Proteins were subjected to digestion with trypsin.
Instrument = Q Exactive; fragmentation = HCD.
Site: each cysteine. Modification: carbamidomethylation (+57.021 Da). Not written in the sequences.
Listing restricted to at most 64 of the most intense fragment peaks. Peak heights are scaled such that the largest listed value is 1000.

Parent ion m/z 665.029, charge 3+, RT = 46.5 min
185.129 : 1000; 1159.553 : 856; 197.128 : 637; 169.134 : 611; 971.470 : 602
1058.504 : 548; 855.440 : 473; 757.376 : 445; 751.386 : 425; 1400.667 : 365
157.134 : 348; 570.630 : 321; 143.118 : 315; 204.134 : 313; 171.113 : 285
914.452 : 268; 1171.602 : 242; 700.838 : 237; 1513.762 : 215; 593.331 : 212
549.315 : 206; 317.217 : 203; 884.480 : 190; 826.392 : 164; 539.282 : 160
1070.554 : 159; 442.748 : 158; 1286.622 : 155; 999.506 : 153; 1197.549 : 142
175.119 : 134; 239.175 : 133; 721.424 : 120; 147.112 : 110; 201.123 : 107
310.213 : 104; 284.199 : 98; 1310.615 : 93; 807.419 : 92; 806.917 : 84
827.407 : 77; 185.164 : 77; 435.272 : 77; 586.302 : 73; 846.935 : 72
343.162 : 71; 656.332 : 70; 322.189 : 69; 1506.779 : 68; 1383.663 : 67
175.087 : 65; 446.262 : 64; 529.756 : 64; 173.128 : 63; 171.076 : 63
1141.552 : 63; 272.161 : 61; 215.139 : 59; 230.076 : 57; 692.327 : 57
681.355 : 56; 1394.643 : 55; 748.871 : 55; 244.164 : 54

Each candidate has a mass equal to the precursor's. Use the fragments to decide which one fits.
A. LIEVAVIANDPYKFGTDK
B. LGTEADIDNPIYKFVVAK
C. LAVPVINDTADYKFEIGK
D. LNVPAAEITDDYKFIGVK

LAVPVINDTADYKFEIGK, option C. Number of matched b and y ions: 1 for A, 4 for B, 21 for C and 1 for D.

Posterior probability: 99%
Assignments: b2 at 185.129, internal VP at 197.128, internal VP-CO at 169.134, y15^2 at 855.440, y13^2 at 757.376, y12 at 1400.667, a2 at 157.134, y15^3 at 570.630, internal AV-CO at 143.118, y2 at 204.134, internal AV at 171.113, y10 at 1171.602, y12^2 at 700.838, y13 at 1513.762, y5 at 593.331, y3 at 317.217, y7 at 884.480, internal PVIND at 539.282, y9 at 1070.554, y7^2 at 442.748, y11 at 1286.622, y8 at 999.506, y6 at 721.424, y1 at 147.112, internal PVI at 310.213, b3 at 284.199, y14^2 iso1 at 807.419, y14^2 at 806.917, y10^2 at 586.302, y15-NH3^2 at 846.935, internal IND at 343.162, y12-NH3 at 1383.663, y4 at 446.262, internal ND at 230.076, y12-NH3^2 at 692.327, y13-NH3^2 at 748.871